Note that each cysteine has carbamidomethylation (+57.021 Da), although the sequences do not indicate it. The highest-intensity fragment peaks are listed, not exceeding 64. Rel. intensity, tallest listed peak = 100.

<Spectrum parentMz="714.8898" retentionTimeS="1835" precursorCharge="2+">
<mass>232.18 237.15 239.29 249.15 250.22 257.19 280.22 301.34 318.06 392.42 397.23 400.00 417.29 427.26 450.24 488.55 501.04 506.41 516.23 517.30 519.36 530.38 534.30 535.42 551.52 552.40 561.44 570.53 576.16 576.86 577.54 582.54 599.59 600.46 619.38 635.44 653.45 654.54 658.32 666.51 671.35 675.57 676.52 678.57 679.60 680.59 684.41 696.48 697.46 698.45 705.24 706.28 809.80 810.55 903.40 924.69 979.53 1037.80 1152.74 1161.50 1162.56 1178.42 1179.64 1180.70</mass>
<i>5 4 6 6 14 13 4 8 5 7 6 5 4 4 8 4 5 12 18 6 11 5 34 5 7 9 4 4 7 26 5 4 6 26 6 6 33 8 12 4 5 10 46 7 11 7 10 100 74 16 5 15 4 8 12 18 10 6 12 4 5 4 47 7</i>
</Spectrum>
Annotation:
mz,ion
232.18,y2-H2O
249.15,a2
250.22,y2
450.24,y4
519.36,y9^2
561.44,y5-H2O
576.86,y10^2
619.38,b5
658.32,y6-H2O or y11^2
676.52,y6
810.55,y7
924.69,y8
979.53,b8
1037.80,y9
1152.74,y10
1161.50,b10-H2O
1162.56,b10-NH3
1179.64,b10
1180.70,b10+i
Interpretation: IYDLNK(+6.02)PEAEPK(+6.02)
Confidence in the match: secure, 99%
Mods: a heavy SILAC label on K6 and a heavy SILAC label on K12; Molecular formula: C52[13C]12H101N15O21; Calculated mass: 1427.7699 Da; Mass error: -3.4 ppm; Share of listed intensity explained: 32%; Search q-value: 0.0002; Source protein: Serine-threonine kinase receptor-associated protein (Strap, Q9Z1Z2); Observed mass: 1427.765 Da; Residues the ladder does not order: I1-Y2, P7-E8, A9-E10, P11-K12

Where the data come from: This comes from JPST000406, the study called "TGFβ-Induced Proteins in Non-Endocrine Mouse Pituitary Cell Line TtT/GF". The sample was taken from Mus musculus. Conditions of this sample: strain: TtT/GF; material: cultured cells; silac mix: vehicle (light) and TGFβ (heavy); fraction: fraction 5. The enzyme used for digestion was trypsin. MS used: LTQ Orbitrap. Expect fragment mass errors of up to 0.5 m/z.